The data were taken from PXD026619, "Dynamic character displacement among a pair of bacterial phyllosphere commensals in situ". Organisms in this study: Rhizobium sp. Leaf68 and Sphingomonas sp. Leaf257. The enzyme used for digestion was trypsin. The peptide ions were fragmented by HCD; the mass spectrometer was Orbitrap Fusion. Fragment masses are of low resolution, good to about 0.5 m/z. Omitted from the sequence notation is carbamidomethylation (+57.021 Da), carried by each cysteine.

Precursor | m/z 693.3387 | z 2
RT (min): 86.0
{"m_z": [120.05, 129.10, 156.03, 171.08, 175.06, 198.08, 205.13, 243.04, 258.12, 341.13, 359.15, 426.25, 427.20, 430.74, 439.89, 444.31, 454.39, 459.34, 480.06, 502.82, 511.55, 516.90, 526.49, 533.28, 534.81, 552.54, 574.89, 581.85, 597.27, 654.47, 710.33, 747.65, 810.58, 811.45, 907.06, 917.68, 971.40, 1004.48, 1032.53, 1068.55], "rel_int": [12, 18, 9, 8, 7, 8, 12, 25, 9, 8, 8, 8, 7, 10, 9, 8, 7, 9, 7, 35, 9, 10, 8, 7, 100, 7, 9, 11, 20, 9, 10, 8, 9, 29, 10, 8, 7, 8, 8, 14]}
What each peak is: 175.06 -> y1 | 597.27 -> y5 | 710.33 -> y6 | 811.45 -> y7 | 971.40 -> y8 | 1068.55 -> y9 | 534.81 -> y9^2 | 205.13 -> b2
Best match: FGLPCTIFM(+15.99)GAR - tentative; else FGIPCTIFM(+15.99)GAR - tentative